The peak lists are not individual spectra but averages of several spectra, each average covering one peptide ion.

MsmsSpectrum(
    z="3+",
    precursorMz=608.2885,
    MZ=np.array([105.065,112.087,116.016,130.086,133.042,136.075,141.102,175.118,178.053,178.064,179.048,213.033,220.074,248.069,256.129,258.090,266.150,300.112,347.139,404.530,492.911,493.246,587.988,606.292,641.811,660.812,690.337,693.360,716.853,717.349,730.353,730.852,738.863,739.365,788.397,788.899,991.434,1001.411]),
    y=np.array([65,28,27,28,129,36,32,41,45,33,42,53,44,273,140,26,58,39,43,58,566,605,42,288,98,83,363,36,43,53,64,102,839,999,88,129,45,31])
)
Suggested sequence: SC[Carbamidomethyl]VPPAPC[Carbamidomethyl]TPC[Carbamidomethyl]APRPR, very likely, 90%
Modified residues: carbamidomethylation on C2, carbamidomethylation on C8 and carbamidomethylation on C11; Matched intensity: 84%; Protein's organism: Homo sapiens; Order not shown by the fragments: S1-C2, P7-P15
Peak assignments: 112.087 [imm(R-NH3)], 133.042 [imm(C(cam))], 175.118 [y1], 220.074 [a2], 248.069 [b2], 258.090 [int. PC[Carbamidomethyl]], 266.150 [int. PPA], 347.139 [b3], 492.911 [y13+++], 493.246 [y13+++ M+1], 606.292 [y10++], 641.811 [y11++], 690.337 [y12++], 730.353 [y13-NH3++], 730.852 [y13-NH3++ M+1], 738.863 [y13++], 739.365 [y6-NH3], 788.397 [y14++], 788.899 [y14++ M+1]

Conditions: The sample was taken from Homo sapiens. Note that fragmentation was by HCD.